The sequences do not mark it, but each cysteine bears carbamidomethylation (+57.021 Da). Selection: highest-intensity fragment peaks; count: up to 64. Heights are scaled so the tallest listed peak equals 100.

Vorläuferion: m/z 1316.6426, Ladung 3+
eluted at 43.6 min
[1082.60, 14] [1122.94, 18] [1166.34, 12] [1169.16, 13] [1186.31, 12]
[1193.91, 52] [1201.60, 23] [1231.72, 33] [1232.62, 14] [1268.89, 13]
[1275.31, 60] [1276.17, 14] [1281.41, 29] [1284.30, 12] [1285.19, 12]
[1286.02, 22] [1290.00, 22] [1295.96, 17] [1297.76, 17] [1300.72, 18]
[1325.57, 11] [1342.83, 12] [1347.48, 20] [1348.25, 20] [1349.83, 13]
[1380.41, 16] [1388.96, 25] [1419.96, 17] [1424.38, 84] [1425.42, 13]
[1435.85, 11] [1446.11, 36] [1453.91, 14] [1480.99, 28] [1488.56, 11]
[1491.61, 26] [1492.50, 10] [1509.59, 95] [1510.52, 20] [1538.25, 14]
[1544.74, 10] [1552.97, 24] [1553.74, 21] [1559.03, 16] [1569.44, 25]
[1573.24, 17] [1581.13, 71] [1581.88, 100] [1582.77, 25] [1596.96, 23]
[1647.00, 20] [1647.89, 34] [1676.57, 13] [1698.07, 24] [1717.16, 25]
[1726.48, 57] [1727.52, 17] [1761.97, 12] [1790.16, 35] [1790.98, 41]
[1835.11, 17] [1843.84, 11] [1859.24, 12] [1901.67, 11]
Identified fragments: y21²⁺ 1166.34, y22²⁺ 1201.60, y23²⁺ 1275.31, y26²⁺ 1424.38, y28²⁺ 1509.59, y30²⁺ 1581.88, y32²⁺ 1698.07, y33²⁺ 1726.48, y34²⁺ 1761.97, y35²⁺ 1790.16, y35³⁺ 1193.91, y36³⁺ 1231.72, b15 1300.72, b38²⁺ 1901.67, b13-H2O 1082.60
Ranked matches: {"VGVIGAGTMGSGIAQ[Deamidated]VFASTDGYEVVLCDIKQEFADGGK": "35%", "VGVIGAGTMGSGIAQVFASTDGYEVVLCDIKQ[Deamidated]EFADGGK": "20%", "VGVIGAGTMGSGIAQVFASTDGYEVVLCDIKQEFADGGK at M+1": "20%"}

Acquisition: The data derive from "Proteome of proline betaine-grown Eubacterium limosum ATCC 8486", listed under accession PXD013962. The specimen is from Eubacterium limosum. The sample: strain: ATCC 8486; material: cells; medium: defined medium with 50 mM proline betaine; treatment: growth substrate proline betaine. The digest was prepared with trypsin. Mass spectrometer: Orbitrap Fusion. Expect fragment mass errors of up to 0.5 m/z.